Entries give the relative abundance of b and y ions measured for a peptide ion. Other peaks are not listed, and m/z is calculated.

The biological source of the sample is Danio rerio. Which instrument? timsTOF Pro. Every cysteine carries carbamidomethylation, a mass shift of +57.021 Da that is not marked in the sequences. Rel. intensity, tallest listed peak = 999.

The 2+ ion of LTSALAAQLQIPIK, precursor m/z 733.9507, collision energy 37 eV
215.139=28 (b2);
260.197=37 (y2);
302.171=30 (b3);
357.250=936 (y3);
373.208=364 (b4);
470.334=378 (y4);
486.292=7 (b5);
557.329=93 (b6);
598.392=331 (y5);
628.366=30 (b7);
711.476=407 (y6);
756.425=48 (b8);
839.535=239 (y7);
869.509=62 (b9);
910.572=757 (y8);
981.609=999 (y9);
997.568=6 (b10);
1094.693=204 (y10);
1110.652=40 (b11);
1165.730=77 (y11);
1207.704=17 (b12);
1252.762=112 (y12);
1320.789=18 (b13);
1353.810=48 (y13)

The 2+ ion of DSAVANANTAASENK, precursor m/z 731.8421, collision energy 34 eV
274.103=411 (b3);
373.172=842 (b4);
477.230=940 (y4);
548.267=999 (y5);
558.252=274 (b6);
619.305=627 (y6);
629.289=940 (b7);
720.352=744 (y7);
834.395=215 (y8);
905.432=744 (y9);
1019.475=490 (y10);
1090.512=862 (y11)

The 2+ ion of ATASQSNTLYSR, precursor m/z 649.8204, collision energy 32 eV
331.161=680 (b4);
425.214=833 (y3);
538.298=999 (y4);
546.252=139 (b6);
753.389=333 (y6);
840.421=638 (y7);
968.480=500 (y8);
1055.512=319 (y9);
1126.549=527 (y10)

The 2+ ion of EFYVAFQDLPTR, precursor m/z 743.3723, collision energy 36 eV
277.118=716 (b2);
373.219=999 (y3);
440.182=528 (b3);
486.303=170 (y4);
539.250=923 (b4);
601.330=226 (y5);
610.287=207 (b5);
729.389=773 (y6);
757.356=170 (b6);
876.457=452 (y7);
947.495=603 (y8);
1046.563=339 (y9);
1113.525=679 (b9);
1209.626=170 (y10)

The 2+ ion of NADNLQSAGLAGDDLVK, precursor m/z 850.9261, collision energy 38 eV
301.114=184 (b3);
359.265=860 (y3);
415.157=461 (b4);
474.292=522 (y4);
528.241=722 (b5);
646.341=753 (y6);
656.300=154 (b6);
717.378=999 (y7);
814.369=768 (b8);
830.462=154 (y8);
871.390=323 (b9);
887.483=676 (y9);
958.520=476 (y10);
984.474=184 (b10);
1045.552=630 (y11);
1173.611=522 (y12)

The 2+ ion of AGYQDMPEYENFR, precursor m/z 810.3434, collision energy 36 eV
292.129=492 (b3);
322.187=319 (y2);
420.188=442 (b4);
436.230=398 (y3);
535.215=999 (b5);
565.273=384 (y4);
666.255=449 (b6);
728.336=680 (y5);
763.308=159 (b7);
857.379=369 (y6);
892.351=246 (b8);
954.432=811 (y7);
1085.472=478 (y8);
1184.456=65 (b10);
1200.499=152 (y9);
1328.558=333 (y10)